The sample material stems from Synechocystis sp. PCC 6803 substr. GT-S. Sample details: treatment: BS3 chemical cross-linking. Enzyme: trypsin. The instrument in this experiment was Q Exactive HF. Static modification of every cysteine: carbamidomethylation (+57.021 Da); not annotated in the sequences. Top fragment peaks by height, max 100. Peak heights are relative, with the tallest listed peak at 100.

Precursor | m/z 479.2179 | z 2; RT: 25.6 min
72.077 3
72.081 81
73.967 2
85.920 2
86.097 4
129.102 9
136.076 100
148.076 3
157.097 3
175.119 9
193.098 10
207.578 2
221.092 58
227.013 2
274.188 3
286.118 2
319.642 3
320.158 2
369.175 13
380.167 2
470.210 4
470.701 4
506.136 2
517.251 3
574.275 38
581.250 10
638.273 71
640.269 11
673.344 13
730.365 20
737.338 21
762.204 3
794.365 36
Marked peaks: imm(V) 72.081, internal GV-CO 129.102, imm(Y) 136.076, internal GV 157.097, y1 175.119, a2 193.098, b2 221.092, y2 274.188, y5++ 319.642, b3 320.158, y6++ 369.175, p-H2O++ 470.210, p-NH3++ 470.701, y4-CH4SO 517.251, y5-CH4SO 574.275, y4 581.250, y5 638.273, y6-CH4SO 673.344, y7-CH4SO 730.365, y6 737.338, y7 794.365
Sequence: YGVGCM[Oxidation]VR
Estimated confidence: confident, 99%
Alternatives: none
Modified residues: oxidation on M6 | Molecular formula: C39H64N12O12S2 | Theoretical neutral mass: 956.4208 Da | Matched intensity: 93% | Bonds covered: 6 of 7 | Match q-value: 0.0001 | Taxon: Synechocystis sp. | Observed mass: 956.421 Da | Order taken from the database: C5-M6